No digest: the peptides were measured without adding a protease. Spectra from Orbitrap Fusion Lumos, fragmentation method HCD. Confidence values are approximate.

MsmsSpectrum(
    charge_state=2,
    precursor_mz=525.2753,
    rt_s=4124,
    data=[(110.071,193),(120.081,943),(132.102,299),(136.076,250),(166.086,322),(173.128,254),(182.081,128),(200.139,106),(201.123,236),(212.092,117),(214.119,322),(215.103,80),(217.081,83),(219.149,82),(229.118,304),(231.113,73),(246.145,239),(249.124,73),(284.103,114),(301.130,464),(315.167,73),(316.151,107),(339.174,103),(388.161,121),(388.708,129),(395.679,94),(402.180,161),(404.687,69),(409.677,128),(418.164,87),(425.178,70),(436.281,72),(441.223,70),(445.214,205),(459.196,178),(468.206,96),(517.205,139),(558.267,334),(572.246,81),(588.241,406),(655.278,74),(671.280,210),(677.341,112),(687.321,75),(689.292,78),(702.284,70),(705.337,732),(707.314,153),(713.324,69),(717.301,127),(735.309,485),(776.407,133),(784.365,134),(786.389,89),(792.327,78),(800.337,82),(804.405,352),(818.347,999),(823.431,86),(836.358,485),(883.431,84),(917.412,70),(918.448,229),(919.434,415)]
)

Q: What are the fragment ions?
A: 132.102 is y1; 246.145 is y2; 402.180 is b3; 459.196 is b4; 558.267 is b5; 705.337 is b6; 804.405 is b7; 918.448 is b8; 229.118 is y2-NH3; 687.321 is b6-H2O; 786.389 is b7-H2O; 677.341 is a6; 776.407 is a7; 441.223 is internal-HGVF; 110.071 is H immonium; 120.081 is F immonium; 136.076 is Y immonium

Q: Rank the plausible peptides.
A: TYHGVFVNI (confidence 0.99)

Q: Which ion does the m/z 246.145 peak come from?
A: The peak at m/z 246.145 is assigned to y2, which represents the last 2 residues (NI), charge 1+.

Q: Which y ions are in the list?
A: y1 and y2.

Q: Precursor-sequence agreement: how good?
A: theoretical_mz=525.2744; error=+1.8 ppm.

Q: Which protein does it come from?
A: Vacuolar protein sorting-associated protein 26C (VPS26C, O14972), residues 108 to 116.